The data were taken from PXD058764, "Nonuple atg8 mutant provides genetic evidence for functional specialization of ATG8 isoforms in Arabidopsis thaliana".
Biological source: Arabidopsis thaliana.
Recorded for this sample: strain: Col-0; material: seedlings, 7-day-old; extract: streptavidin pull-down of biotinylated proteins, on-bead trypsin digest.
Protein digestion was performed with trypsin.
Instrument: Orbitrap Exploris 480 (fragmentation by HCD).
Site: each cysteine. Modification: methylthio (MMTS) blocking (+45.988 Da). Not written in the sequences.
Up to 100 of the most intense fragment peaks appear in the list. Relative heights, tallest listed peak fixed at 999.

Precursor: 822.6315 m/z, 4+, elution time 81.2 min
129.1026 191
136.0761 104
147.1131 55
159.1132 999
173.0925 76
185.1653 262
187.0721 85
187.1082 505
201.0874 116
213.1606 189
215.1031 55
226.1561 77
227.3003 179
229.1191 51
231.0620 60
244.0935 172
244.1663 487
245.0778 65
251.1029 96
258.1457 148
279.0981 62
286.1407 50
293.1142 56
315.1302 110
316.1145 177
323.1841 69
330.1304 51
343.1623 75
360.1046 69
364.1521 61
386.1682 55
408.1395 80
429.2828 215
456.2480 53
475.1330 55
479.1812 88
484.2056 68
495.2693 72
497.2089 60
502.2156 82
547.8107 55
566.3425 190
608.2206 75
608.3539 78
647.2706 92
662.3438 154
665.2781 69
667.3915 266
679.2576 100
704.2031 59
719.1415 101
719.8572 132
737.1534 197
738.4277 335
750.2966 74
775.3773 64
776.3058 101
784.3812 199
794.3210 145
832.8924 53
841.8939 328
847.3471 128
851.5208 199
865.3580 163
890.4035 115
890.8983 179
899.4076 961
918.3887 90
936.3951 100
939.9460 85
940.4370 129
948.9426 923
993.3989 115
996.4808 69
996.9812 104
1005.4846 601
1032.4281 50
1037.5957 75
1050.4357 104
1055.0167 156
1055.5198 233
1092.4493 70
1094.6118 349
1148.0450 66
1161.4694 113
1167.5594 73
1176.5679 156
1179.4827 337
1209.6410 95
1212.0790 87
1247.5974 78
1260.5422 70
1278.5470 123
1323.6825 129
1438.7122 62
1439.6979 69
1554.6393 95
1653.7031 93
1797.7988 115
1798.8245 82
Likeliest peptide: SVAEDYEAAGGEVLVDDEDNDGWLATHGKPK (confident, 99%)
Elemental formula: C141H211N37O54; Mass error: +2.0 ppm; Backbone bonds with an ion: 26 of 30; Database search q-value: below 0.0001; Specificity: one end was not made by the enzyme; Order taken from the database: S1-V2, E4-D5, W23-L24, G28-K29
Peak annotations:
mz,ion
129.1026,y1-H2O
136.0761,immonium Y
147.1131,y1
159.1132,a2
173.0925,AT internal
185.1653,VL-CO internal
187.0721,GE internal
187.1082,b2
201.0874,AE internal
213.1606,VL internal
215.1031,VD internal
226.1561,y2-H2O
229.1191,EV internal
231.0620,DD internal
244.0935,GGE internal
244.1663,y2
245.0778,ED internal
251.1029,DY-CO internal
258.1457,b3
279.0981,DY internal
286.1407,GEV internal
293.1142,YE internal
315.1302,AGGE internal
316.1145,AED internal
323.1841,HGK internal
330.1304,VDD internal
343.1623,GGEV internal
360.1046,DDE internal
364.1521,YEA internal
408.1395,EDY internal
429.2828,y4
475.1330,DDED internal
479.1812,AEDY internal
484.2056,b5-H2O
502.2156,b5
547.8107,y10++
566.3425,y5
647.2706,b6-H2O
662.3438,y12++
665.2781,b6
667.3915,y6
719.8572,y13++
738.4277,y7
775.3773,y14-H2O++
776.3058,b7-H2O
784.3812,y14++
794.3210,b7
832.8924,y15-H2O++
841.8939,y15++
847.3471,b8-H2O
865.3580,b8
890.4035,y16-H2O++
890.8983,y16-NH3++
899.4076,y16++
918.3887,b9-H2O
936.3951,b9
940.4370,y17-NH3++
948.9426,y17++
996.4808,y18-H2O++
996.9812,y18-H2O++ iso1
1005.4846,y18++
1032.4281,b11-H2O
1037.5957,y9
1050.4357,b11
1055.0167,y19++
1055.5198,y19++ iso1
1094.6118,y10
1148.0450,y21++
1161.4694,b12-H2O
1167.5594,y22-H2O++
1176.5679,y22++
1179.4827,b12
1209.6410,y11
1212.0790,y23++
1247.5974,y24++
1260.5422,b13-H2O
1278.5470,b13
1323.6825,y12
1438.7122,y13
1797.7988,y16